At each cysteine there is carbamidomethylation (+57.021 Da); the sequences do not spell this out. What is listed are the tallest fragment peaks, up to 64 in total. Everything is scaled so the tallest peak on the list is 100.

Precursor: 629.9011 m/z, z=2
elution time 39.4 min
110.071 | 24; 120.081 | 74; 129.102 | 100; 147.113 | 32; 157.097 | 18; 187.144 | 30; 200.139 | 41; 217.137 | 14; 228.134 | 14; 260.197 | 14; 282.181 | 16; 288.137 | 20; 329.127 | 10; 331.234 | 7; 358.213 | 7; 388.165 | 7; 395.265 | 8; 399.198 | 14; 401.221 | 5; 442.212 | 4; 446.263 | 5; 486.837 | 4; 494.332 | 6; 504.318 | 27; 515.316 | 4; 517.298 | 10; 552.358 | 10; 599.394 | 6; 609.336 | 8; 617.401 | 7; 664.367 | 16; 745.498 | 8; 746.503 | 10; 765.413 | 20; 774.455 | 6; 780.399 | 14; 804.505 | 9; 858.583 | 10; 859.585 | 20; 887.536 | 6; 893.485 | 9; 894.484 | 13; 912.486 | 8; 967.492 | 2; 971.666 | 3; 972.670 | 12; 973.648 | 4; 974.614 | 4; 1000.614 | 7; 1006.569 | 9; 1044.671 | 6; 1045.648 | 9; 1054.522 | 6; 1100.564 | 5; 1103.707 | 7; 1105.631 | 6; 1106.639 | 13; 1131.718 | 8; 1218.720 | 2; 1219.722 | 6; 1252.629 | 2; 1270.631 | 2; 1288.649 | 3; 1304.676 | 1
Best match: GVMILKLPFLK, very strong, 99%
Chemical formula: C62H107N13O12S; Error: -0.5 ppm; Source protein: Gem-associated protein 5 (GEMIN5, Q8TEQ6)
Peak identities: y1 (147.113); y2 (260.197); y4 (504.318); y5 (617.401); y6 (745.498); y7 (858.583); y8 (971.666); b2 (157.097); b3 (288.137); b4 (401.221); a2 (129.102); internal MIL (358.213); immonium F (120.081)

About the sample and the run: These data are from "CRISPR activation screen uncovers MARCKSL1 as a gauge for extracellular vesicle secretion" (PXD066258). This one is from Homo sapiens. For digestion, trypsin was used. Fragmentation = HCD.